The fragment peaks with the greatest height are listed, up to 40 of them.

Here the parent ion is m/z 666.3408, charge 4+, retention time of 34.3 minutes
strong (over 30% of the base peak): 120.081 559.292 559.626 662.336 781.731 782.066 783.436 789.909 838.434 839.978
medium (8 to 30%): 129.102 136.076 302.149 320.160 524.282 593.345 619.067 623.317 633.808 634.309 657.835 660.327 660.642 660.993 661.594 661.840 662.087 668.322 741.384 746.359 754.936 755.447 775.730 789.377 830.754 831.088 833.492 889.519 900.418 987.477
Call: ATFPDKEPTPPPITSSHLPSHFMK 0.90
Modified residues: none
Elemental formula: C122H184N30O35S
Theoretical neutral mass: 2661.3261 Da
Matched intensity: 70%
Bond coverage: 7 of 23
Precursor neutral mass: 2661.334 Da
Residues the ladder does not order: A1-T2, P4-E7, P8-T9, P12-L18, P19-K24
Ion assignments:
imm(F): 120.081
y1-18: 129.102
b3-18: 302.149
b3: 320.160
y15^3: 559.292
y15^3 M+1: 559.626
y22^4: 623.317
prec-18^4: 661.840
prec-17^4: 662.087
prec-17^4 M+1: 662.336
int(PDKEPT): 668.322
y13^2: 741.384
y6: 746.359
y21^3: 781.731
y21^3 M+1: 782.066
b7: 789.377
y14^2: 789.909
y22^3: 830.754
y22^3 M+1: 831.088
y15^2: 838.434
b9: 987.477

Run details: The sample: run type: standard. Acquired with HCD fragmentation. Source: synthetic peptides.